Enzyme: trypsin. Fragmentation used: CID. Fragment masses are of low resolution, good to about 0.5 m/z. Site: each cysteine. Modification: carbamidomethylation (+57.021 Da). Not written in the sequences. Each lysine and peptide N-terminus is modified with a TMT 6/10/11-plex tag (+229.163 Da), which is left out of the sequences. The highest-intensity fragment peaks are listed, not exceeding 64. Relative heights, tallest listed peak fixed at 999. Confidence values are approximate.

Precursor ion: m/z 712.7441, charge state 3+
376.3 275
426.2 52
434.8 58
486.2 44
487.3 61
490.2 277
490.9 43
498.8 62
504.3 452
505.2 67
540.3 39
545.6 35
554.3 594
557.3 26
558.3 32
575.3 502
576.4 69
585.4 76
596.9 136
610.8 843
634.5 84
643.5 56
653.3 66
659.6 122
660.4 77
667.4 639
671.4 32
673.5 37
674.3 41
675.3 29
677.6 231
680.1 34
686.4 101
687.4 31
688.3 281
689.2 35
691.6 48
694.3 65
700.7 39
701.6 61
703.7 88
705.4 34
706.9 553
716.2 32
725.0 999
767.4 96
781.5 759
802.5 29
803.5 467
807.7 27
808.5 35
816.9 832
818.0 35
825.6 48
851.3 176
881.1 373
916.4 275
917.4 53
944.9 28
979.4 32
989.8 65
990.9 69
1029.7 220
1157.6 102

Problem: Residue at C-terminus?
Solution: Lysine, symbol K.

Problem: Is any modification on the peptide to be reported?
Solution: Negative.

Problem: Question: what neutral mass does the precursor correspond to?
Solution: It is 2135.210 Da, since (m/z − 1.00728) × 3 gives that value.

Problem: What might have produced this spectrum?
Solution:
#1 AAGGVEHQQLLDLAQK (0.99)

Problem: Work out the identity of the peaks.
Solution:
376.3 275 y1
426.2 52 unknown
434.8 58 unknown
486.2 44 unknown
487.3 61 y2-NH3
490.2 277 b8++
490.9 43 unknown
498.8 62 unknown
504.3 452 y2
505.2 67 y2 13C
540.3 39 unknown
545.6 35 unknown
554.3 594 b9++
557.3 26 unknown
558.3 32 y3-NH3
575.3 502 y3
576.4 69 y3 13C
585.4 76 b5
596.9 136 unknown
610.8 843 b10++
634.5 84 y9-H2O++
643.5 56 y9++
653.3 66 unknown
659.6 122 unknown
660.4 77 unknown
667.4 639 b11++
671.4 32 unknown
673.5 37 unknown
674.3 41 unknown
675.3 29 unknown
677.6 231 unknown
680.1 34 unknown
686.4 101 a6
687.4 31 unknown
688.3 281 y4
689.2 35 y4 13C
691.6 48 unknown
694.3 65 unknown
700.7 39 unknown
701.6 61 unknown
703.7 88 unknown
705.4 34 unknown
706.9 553 p-H2O+++
716.2 32 unknown
725.0 999 b12++
767.4 96 y11-H2O++
781.5 759 b13++
802.5 29 unknown
803.5 467 y5
807.7 27 unknown
808.5 35 unknown
816.9 832 b14++
818.0 35 unknown
825.6 48 unknown
851.3 176 b7
881.1 373 b15++
916.4 275 y6
917.4 53 y6 13C
944.9 28 unknown
979.4 32 b8
989.8 65 unknown
990.9 69 unknown
1029.7 220 y7
1157.6 102 y8

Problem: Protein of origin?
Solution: Cytochrome b-c1 complex subunit 1, mitochondrial (Uqcrc1, Q9CZ13), residues 233 to 248.